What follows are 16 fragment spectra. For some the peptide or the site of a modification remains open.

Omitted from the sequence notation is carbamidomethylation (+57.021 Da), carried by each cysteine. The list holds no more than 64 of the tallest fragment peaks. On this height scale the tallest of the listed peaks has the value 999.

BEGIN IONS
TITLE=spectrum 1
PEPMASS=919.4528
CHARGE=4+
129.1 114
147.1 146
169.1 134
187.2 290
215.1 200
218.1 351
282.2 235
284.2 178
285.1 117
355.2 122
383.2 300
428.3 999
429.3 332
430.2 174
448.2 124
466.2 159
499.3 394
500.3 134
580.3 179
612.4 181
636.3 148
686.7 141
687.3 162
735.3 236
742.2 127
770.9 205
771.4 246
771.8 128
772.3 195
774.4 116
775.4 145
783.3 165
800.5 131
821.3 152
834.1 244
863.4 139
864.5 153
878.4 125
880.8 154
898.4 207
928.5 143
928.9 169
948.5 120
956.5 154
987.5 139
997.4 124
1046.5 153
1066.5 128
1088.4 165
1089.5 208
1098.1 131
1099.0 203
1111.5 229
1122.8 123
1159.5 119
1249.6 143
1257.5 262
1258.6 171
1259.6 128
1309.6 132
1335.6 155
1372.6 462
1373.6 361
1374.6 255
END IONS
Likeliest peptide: TLLM[+15.9949]GVNHDLFDPAVDTIVSNASCTTNCLAPIAK
ID confidence: strong
Alternative assignments: none close
Error: +0.8 ppm
Bond coverage: 15 of 33
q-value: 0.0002
Species: Trichodesmium erythraeum
What each peak is:
mz,ion
428.3,y4
1372.6,b12
499.3,y5
1373.6,b12 isotope
218.1,y2
429.3,y4 isotope
187.2,a2
1257.5,b11
735.3,b13++
770.9,b14++
215.1,b2
612.4,y6
1258.6,b11 isotope
1088.4,y10
1335.6,y12
864.5,b8-H2O
147.1,y1
928.5,b17++
686.7,b12++
987.5,y9
500.3,y5 isotope
997.4,b9
129.1,y1-H2O

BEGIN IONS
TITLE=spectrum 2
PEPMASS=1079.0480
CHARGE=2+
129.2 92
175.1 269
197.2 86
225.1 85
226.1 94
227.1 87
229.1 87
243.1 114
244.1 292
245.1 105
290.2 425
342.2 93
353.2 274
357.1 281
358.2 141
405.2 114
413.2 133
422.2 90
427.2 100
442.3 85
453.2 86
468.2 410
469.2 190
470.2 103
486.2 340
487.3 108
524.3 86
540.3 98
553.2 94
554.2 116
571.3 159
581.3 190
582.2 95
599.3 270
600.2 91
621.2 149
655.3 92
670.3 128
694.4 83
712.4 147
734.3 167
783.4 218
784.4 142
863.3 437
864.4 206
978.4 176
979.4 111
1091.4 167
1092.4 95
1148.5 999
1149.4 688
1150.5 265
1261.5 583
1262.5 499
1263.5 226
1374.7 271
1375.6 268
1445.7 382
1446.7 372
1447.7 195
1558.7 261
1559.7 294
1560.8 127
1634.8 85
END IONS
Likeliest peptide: ELQDIIAILGLDELSEDDR
ID confidence: very strong
Alternative assignments: none close
Error: -1.6 ppm
Bond coverage: 15 of 18
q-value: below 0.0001
Species: Trichodesmium erythraeum
What each peak is:
mz,ion
1148.5,y10
1149.4,y10 isotope
1261.5,y11
1262.5,y11 isotope
863.3,y7
290.2,y2
468.2,b4-H2O
1445.7,y13
1446.7,y13 isotope
486.2,b4
1559.7,y14 isotope
353.2,b3-H2O
1374.7,y12
599.3,b5
175.1,y1
1375.6,y12 isotope
1558.7,y14
783.4,b7
864.4,y7 isotope
581.3,b5-H2O
978.4,y8
1091.4,y9
734.3,y6
571.3,a5
621.2,y5
712.4,b6
784.4,b7 isotope
405.2,y3
243.1,b2
979.4,y8 isotope
487.3,b4 isotope
1092.4,y9 isotope
226.1,b2-NH3
600.2,b5 isotope
225.1,b2-H2O
694.4,b6-H2O

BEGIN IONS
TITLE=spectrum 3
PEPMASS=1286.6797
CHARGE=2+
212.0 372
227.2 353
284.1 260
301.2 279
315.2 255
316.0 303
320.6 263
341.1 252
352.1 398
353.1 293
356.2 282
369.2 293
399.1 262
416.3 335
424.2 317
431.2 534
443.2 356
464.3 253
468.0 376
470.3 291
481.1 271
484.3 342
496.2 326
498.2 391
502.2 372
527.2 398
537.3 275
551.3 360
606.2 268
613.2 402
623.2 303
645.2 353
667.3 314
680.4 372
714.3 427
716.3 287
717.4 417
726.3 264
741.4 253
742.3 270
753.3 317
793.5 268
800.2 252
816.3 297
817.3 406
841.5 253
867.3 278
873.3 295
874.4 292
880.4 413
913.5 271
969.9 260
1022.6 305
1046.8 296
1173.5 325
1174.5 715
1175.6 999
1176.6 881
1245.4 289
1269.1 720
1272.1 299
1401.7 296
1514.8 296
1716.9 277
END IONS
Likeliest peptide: IELSSVTQAEINLPFITATQDGPK
ID confidence: strong
Alternative assignments: none close
Error: +0.6 ppm
Bond coverage: 10 of 23
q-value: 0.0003
Species: Trichodesmium erythraeum
What each peak is:
mz,ion
1174.5,y11
817.3,y8
502.2,a5
443.2,b4
645.2,y6
416.3,y4
1401.7,y13
1514.8,y14
716.3,y7
356.2,b3
301.2,y3
399.1,y4-NH3
284.1,y3-NH3
841.5,b8-NH3
800.2,y8-NH3

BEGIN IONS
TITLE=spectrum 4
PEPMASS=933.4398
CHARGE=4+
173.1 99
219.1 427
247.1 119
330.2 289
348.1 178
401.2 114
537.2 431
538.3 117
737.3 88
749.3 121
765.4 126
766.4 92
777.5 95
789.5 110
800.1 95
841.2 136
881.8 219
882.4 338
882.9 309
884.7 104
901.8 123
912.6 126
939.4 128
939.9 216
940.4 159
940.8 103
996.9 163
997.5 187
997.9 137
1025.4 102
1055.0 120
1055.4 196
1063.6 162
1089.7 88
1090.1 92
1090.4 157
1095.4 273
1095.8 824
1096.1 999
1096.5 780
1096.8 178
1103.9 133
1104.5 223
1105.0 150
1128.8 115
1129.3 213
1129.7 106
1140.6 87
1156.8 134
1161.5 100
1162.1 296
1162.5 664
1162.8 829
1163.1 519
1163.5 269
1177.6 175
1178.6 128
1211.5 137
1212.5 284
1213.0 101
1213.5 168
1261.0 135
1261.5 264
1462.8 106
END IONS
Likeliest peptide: FVTVPDRGPNGAPTDVDDDGENERPFALPDYQAR
ID confidence: very strong
Alternative assignments: none close
Error: +0.1 ppm
Bond coverage: 17 of 33
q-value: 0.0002
Species: Trichodesmium erythraeum
What each peak is:
mz,ion
1162.8,b32+++
1095.8,y30+++
1162.5,y32+++
537.2,y4
219.1,a2
882.4,y15++
330.2,b3-H2O or b6++
1212.5,y21++
1104.5,y19++
997.5,y17++
348.1,b3
1177.6,y10
1063.6,y9-NH3 or y29+++
1211.5,b12
1261.0,y22++
1178.6,y10 isotope
939.4,y16++
749.3,y6
247.1,b2
538.3,y4 isotope
1128.8,y31+++
1462.8,y12
884.7,b25+++
1161.5,y20++
1140.6,b11

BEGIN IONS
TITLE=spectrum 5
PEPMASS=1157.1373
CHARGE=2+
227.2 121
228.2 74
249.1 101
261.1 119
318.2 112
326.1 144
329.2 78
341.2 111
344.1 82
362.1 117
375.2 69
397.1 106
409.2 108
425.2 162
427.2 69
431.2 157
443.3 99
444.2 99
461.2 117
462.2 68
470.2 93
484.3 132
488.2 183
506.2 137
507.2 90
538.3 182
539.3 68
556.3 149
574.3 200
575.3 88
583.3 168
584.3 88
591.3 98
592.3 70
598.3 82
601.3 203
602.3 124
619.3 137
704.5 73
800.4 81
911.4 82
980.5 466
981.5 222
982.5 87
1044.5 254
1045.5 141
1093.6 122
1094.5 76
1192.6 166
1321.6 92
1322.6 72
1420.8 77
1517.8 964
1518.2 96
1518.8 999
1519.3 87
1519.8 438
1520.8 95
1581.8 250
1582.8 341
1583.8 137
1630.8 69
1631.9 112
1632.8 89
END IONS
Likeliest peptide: LGSTFLLPVEVIPM[+15.9949]AMNPVIR
ID confidence: moderate
Alternative assignments: LGSTFLLPVEVIPMAM[+15.9949]NPVIR, very weak
The site of the modification is ambiguous.
Species: Trichodesmium erythraeum
What each peak is (top candidate):
mz,ion
1044.5,y9
1581.8,y14
601.3,b6-H2O
488.2,b5-H2O
1045.5,y9 isotope
506.2,b5
619.3,b6
484.3,y4
341.2,b4-H2O
591.3,a6
598.3,y5
800.4,y7
704.5,a7

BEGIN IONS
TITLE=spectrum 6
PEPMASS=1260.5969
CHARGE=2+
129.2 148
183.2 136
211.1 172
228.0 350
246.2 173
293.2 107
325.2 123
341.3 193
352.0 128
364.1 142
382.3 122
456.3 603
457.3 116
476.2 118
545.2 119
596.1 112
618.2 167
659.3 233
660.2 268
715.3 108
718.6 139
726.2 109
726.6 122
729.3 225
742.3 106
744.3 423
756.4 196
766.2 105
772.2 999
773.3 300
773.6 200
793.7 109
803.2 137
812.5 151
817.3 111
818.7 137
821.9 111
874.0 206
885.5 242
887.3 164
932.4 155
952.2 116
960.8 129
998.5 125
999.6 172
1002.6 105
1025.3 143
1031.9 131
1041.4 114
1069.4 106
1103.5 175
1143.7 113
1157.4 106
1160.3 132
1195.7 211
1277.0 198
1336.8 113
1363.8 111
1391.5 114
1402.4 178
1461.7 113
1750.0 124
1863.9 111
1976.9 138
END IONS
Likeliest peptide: HEDYNIISNASCTTNCLAPIVK
ID confidence: strong
Alternative assignments: none close
Error: +0.3 ppm
Bond coverage: 8 of 21
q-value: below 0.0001
Species: Trichodesmium erythraeum
What each peak is:
mz,ion
772.2,b6
456.3,y4
744.3,a6
773.3,b6 isotope
885.5,b7
659.3,b5
341.3,y3-H2O
246.2,y2
129.2,y1-H2O
364.1,b3-H2O
1976.9,b17-NH3
818.7,y15++
382.3,b3
545.2,b4
457.3,y4 isotope
1363.8,y12
1069.4,b9-NH3
1157.4,b10

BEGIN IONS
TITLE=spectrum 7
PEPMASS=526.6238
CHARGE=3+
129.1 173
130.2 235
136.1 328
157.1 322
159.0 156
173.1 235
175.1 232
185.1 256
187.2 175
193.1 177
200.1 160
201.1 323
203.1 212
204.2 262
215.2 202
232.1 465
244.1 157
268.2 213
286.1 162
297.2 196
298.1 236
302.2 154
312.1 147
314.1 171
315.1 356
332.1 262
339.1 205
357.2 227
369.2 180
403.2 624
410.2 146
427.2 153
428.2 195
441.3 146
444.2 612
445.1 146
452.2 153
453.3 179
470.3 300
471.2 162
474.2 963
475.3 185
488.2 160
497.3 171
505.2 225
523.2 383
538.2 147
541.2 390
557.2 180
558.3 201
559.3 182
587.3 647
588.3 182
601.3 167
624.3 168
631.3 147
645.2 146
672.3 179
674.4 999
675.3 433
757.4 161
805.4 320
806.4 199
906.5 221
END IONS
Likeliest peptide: TTLTAAITMSLAAQGK
ID confidence: very strong
Alternative assignments: none close
Error: +0.1 ppm
Bond coverage: 10 of 15
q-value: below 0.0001
Species: Trichodesmium erythraeum
What each peak is:
mz,ion
674.4,y7
474.2,y5
587.3,y6
403.2,y4
675.3,y7 isotope
541.2,b6-H2O
315.1,y3-NH3
805.4,y8
204.2,y2
332.1,y3
298.1,b3-H2O
175.1,a2
906.5,y9
203.1,b2
806.4,y8 isotope
475.3,y5 isotope
672.3,b7
314.1,y3-H2O
488.2,b5

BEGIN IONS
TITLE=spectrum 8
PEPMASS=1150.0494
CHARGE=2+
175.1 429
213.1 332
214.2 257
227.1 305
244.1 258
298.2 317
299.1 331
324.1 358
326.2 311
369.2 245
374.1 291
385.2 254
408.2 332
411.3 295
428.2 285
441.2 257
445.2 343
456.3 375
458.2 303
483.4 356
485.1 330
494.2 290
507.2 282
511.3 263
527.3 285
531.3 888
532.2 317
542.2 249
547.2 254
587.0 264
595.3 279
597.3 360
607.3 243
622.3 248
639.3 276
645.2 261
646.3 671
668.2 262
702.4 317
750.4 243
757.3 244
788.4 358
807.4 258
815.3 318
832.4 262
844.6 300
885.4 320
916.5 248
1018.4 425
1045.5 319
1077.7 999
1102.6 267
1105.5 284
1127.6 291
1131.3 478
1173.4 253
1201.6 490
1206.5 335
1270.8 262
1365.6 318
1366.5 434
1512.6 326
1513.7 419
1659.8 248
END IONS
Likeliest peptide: VLLANEFFCTSEEIDNLER
ID confidence: very strong
Alternative assignments: none close
Error: +0.2 ppm
Bond coverage: 9 of 18
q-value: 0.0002
Species: Trichodesmium erythraeum
What each peak is:
mz,ion
531.3,y4
646.3,y5
175.1,y1
213.1,b2
1512.6,y12
1365.6,y11
298.2,a3
532.2,y4 isotope
326.2,b3
494.2,b5-NH3
511.3,b5
622.3,b6-H2O
1659.8,y13
916.5,b8-H2O
369.2,a4

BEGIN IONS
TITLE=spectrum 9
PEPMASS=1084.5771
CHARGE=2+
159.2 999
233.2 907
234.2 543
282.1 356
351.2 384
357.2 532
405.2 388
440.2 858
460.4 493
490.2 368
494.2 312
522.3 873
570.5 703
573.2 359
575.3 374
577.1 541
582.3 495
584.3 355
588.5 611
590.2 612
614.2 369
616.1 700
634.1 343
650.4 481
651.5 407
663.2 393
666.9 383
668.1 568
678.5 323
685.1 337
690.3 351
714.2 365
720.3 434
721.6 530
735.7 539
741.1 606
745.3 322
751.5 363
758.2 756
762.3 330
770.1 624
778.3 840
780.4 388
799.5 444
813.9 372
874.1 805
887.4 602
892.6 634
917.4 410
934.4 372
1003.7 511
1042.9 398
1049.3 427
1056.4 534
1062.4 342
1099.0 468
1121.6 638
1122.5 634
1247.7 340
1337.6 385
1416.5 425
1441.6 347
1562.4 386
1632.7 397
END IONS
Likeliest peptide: FLLPAWYGVGTALQEFVEK
ID confidence: strong
Alternative assignments: none close
Error: +2.0 ppm
Bond coverage: 4 of 18
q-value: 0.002
Species: Trichodesmium erythraeum
What each peak is:
mz,ion
159.2,immonium W
233.2,a2
522.3,y4
1121.6,y10
892.6,y7
813.9,y14++

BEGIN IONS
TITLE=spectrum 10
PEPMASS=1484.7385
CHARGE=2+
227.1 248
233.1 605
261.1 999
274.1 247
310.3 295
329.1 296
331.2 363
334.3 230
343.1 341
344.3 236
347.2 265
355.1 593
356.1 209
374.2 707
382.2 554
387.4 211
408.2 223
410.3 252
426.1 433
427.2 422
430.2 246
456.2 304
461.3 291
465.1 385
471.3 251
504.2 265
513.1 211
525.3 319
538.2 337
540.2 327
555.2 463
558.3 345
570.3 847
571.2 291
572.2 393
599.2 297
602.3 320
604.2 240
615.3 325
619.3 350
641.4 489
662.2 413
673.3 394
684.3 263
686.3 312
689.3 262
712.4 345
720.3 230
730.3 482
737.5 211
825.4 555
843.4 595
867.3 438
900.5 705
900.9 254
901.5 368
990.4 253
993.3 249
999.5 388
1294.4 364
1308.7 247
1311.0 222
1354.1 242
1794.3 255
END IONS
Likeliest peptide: M[+15.9949]ILSGELDDLPEQAFYMVGGIDQVIAK
ID confidence: strong
Alternative assignments: none close
Error: +0.5 ppm
Bond coverage: 11 of 26
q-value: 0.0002
Species: Trichodesmium erythraeum
What each peak is:
mz,ion
261.1,b2
374.2,b3
900.5,y9
233.1,a2
843.4,y8
673.3,y6
999.5,y10
331.2,y3
558.3,y5
540.2,y5-H2O
461.3,b4
990.4,b9
430.2,y4

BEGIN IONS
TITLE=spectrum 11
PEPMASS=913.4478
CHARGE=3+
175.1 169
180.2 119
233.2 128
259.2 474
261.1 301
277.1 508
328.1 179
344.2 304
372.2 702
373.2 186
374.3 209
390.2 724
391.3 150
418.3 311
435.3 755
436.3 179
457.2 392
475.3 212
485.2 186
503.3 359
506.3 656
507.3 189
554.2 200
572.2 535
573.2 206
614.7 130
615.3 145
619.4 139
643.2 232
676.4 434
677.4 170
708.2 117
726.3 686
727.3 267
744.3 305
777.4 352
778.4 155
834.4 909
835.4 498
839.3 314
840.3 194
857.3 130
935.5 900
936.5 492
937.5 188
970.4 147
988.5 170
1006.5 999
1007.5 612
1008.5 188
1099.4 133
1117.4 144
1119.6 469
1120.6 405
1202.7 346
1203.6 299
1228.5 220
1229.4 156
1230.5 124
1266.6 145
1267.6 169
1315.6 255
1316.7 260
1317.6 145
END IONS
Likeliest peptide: EM[+15.9949]LLPDDEDATIIM[+15.9949]IATGTGIAPYR
ID confidence: very strong
Alternative assignments: none close
Error: +0.9 ppm
Bond coverage: 14 of 24
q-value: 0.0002
Species: Trichodesmium erythraeum
What each peak is:
mz,ion
1006.5,y10
834.4,y8
935.5,y9
435.3,y3
390.2,b3
372.2,b3-H2O
506.3,y4
1007.5,y10 isotope
277.1,b2
835.4,y8 isotope
936.5,y9 isotope
1119.6,y11
676.4,y6
1120.6,y11 isotope
503.3,b4
777.4,y7
1228.5,b11-H2O
475.3,a4
507.3,y4 isotope
485.2,b4-H2O
373.2,b3-H2O isotope
436.3,y3 isotope
988.5,y10-H2O
677.4,y6 isotope
175.1,y1
1229.4,b11-H2O isotope
778.4,y7 isotope
391.3,b3 isotope
1266.6,y12
1117.4,b21++ or a10
619.4,y5

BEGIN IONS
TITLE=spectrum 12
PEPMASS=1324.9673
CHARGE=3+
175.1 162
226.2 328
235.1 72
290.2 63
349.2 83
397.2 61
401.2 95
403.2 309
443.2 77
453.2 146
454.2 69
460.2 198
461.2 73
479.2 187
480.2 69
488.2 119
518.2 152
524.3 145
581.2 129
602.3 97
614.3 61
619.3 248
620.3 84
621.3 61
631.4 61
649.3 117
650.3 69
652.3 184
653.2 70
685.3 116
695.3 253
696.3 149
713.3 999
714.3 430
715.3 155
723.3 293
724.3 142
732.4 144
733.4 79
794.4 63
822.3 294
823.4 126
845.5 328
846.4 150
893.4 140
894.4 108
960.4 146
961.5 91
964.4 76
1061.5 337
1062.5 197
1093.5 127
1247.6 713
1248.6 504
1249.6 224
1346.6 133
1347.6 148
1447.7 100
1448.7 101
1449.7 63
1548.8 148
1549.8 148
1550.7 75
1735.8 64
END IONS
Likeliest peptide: M[+15.9949]SPQPGVPPEEAGAAVAAESSTGTWTTVWTDLLTDLDR
ID confidence: strong
Alternative assignments: none close
Error: +1.7 ppm
Bond coverage: 17 of 37
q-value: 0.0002
Species: Trichodesmium erythraeum
What each peak is:
mz,ion
713.3,b7
1247.6,y10
1248.6,y10 isotope
714.3,b7 isotope
1061.5,y9
845.5,y7
403.2,y3
695.3,b7-H2O
619.3,y5
460.2,b4
1062.5,y9 isotope
175.1,y1
518.2,y4
846.4,y7 isotope
1347.6,b14-NH3
1549.8,y13 isotope
1548.8,y13
960.4,y8
732.4,y6
1346.6,y11
685.3,a7
1447.7,y12
602.3,y5-NH3
961.5,y8 isotope
620.3,y5 isotope
733.4,y6 isotope
443.2,b4-NH3
461.2,b4 isotope
235.1,b2
290.2,y2
614.3,b6

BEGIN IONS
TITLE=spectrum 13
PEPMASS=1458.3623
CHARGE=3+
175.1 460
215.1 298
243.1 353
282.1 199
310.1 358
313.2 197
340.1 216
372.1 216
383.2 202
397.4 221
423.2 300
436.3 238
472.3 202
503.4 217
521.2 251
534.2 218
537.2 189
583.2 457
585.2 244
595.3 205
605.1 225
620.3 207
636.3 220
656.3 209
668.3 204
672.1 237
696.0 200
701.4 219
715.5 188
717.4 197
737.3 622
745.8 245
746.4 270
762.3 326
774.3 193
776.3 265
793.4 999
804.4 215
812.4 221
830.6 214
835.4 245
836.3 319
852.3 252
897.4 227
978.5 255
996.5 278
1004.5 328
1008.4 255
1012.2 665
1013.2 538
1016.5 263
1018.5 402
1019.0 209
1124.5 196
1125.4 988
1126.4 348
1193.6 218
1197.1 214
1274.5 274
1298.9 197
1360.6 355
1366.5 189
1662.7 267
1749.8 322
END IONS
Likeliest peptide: ELLSEEELDAVGAGDQGLM[+15.9949]FGFACNETPELMPLPISLAHR
ID confidence: moderate
Alternative assignments: ELLSEEELDAVGAGDQGLMFGFACNETPELM[+15.9949]PLPISLAHR, very weak
The site of the modification is ambiguous.
Species: Trichodesmium erythraeum
What each peak is (top candidate):
mz,ion
793.4,y7
737.3,y13++
175.1,y1
583.2,y5
243.1,b2
215.1,a2
1274.5,y22++
776.3,y7-NH3
812.4,b7-H2O
397.4,y7++
701.4,b6
830.6,b7
383.2,y3

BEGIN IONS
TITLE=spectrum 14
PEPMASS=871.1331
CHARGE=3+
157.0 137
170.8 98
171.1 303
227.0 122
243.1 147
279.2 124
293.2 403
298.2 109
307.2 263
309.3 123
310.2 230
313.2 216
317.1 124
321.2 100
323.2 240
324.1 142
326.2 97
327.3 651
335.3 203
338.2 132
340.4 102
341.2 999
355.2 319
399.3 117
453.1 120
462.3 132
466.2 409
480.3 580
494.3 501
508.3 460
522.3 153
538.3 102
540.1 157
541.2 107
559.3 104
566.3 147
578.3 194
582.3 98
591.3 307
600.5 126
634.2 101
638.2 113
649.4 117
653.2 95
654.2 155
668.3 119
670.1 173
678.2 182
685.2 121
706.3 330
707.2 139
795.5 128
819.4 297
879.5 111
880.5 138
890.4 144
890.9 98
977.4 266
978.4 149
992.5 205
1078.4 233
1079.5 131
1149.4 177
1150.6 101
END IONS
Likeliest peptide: ALLQNPEILILDEATSALDTVSER
ID confidence: strong
Alternative assignments: none close
Error: +0.9 ppm
Bond coverage: 10 of 23
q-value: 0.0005
Species: Trichodesmium erythraeum
What each peak is:
mz,ion
706.3,y6
591.3,y5
819.4,y7
977.4,y9
1078.4,y10
992.5,b9
1149.4,y11
978.4,y9 isotope
890.4,y8
707.2,y6 isotope
157.0,a2 or y1-H2O
1079.5,y10 isotope
879.5,b8
298.2,b3
1150.6,y11 isotope

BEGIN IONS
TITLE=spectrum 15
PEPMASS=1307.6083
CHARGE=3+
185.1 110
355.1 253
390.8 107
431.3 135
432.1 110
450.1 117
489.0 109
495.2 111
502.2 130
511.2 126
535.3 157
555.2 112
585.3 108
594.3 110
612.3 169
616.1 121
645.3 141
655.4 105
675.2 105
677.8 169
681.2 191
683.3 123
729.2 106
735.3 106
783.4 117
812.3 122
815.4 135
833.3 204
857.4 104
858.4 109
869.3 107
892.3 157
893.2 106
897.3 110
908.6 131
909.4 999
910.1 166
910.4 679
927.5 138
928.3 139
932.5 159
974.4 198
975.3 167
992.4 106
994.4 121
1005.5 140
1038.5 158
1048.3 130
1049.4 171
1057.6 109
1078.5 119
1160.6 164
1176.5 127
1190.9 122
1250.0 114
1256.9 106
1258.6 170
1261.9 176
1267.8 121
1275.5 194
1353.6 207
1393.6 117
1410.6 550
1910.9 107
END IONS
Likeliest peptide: TKDLESTGLGFMGMGVSGGEEGALWGPSLM[+15.9949]PGGTEASYK
ID confidence: strong
Alternative assignments: none close
Error: +1.9 ppm
Bond coverage: 7 of 38
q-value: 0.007
Species: Trichodesmium erythraeum
What each peak is:
mz,ion
909.4,y9
1410.6,y14
1353.6,y13
1275.5,b26-H2O++
681.2,y6-NH3
1038.5,y10-H2O
892.3,y9-NH3
928.3,b9-NH3
927.5,b9-H2O
815.4,b8-NH3
1048.3,y20++
812.3,y8
450.1,y4-H2O
1393.6,y14-NH3
585.3,y11++
1910.9,y38++
893.2,y9-NH3 isotope

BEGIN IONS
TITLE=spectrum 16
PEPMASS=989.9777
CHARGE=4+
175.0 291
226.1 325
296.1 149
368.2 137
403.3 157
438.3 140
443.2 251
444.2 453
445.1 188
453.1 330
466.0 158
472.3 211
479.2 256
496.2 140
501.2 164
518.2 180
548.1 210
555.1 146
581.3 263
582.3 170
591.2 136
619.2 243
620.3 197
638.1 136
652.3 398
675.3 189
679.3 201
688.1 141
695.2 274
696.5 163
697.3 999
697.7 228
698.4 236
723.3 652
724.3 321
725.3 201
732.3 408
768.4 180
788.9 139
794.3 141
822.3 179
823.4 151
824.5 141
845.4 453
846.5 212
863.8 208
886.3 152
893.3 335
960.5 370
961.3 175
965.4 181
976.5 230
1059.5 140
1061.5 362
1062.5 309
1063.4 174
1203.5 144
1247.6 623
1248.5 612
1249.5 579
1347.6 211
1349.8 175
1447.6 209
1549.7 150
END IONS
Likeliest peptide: MSPQPGVPPEEAGAAVAAESSTGTWTTVWTDLLTDLDR
ID confidence: strong
Alternative assignments: none close
Error: +0.8 ppm
Bond coverage: 13 of 37
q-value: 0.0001
Species: Trichodesmium erythraeum
What each peak is:
mz,ion
697.3,b7
1247.6,y10
1248.5,y10 isotope
845.4,y7
444.2,b4
732.3,y6
960.5,y8
1061.5,y9
1062.5,y9 isotope
175.0,y1
619.2,y5
846.5,y7 isotope
1447.6,y12
679.3,b7-H2O
445.1,b4 isotope
518.2,y4
961.3,y8 isotope
501.2,y4-NH3
403.3,y3
1203.5,b12-NH3
794.3,b8

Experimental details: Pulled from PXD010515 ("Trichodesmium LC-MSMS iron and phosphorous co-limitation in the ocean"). Source species: Trichodesmium erythraeum IMS101. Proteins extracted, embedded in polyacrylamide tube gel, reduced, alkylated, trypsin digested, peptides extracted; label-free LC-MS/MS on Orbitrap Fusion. The sample: strain: IMS101. The proteins underwent trypsin digestion. Instrument | Orbitrap Fusion. Expect fragment mass errors of up to 0.5 m/z.